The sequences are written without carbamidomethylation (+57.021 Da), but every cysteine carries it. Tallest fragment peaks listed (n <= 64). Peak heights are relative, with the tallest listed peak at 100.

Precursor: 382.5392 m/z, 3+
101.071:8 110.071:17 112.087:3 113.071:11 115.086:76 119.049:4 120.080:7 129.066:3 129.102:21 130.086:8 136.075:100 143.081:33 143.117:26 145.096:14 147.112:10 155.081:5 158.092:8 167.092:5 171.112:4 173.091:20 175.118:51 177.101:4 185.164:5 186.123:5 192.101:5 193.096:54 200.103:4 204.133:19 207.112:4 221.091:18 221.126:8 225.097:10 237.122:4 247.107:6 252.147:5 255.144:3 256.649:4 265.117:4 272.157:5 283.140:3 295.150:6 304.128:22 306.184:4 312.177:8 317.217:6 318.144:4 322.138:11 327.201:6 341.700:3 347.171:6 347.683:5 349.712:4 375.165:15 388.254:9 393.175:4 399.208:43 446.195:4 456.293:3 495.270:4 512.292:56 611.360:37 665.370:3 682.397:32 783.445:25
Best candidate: AAGYTAVISHR (confident, 99%)
PTMs: none
Elemental formula: C50H80N16O15
Monoisotopic mass: 1144.5989 Da
Precursor mass error: -2.7 ppm
Stretches of unproven order: none
Interpreted peaks:
* 136.08 = imm. Y
* 115.09 = a2
* 512.29 = y4
* 193.10 = int(GY-CO)
* 175.12 = y1
* 399.21 = y3
* 611.36 = y5
* 143.08 = b2
* 682.40 = y6
* 143.12 = int(AV-CO)
* 783.45 = y7
* 304.13 = int(GYT-H2O)
* 173.09 = int(TA)
* 221.09 = int(GY)
* 110.07 = imm. H
* 145.10 = int(TA-CO)
* 322.14 = int(GYT)
* 225.10 = int(SH)
* 101.07 = int(AG-CO)
* 312.18 = y2
* 158.09 = y1-NH3
* 247.11 = int(YT-H2O)
* 295.15 = y2-NH3
* 155.08 = int(TA-H2O)
* 272.16 = int(TAV)
* 393.18 = int(AGYT)
* 237.12 = int(YT-CO)
* 171.11 = int(AV)
* 256.65 = y4(2+)
* 495.27 = y4-NH3
* 200.10 = b3
* 265.12 = int(YT)
* 306.18 = y5(2+)
* 129.07 = int(AG)
* 341.70 = y6(2+)
* 665.37 = y6-NH3
* 112.09 = imm. R-NH3

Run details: The protease used was trypsin. How were the spectra acquired? On Q Exactive HF, using HCD.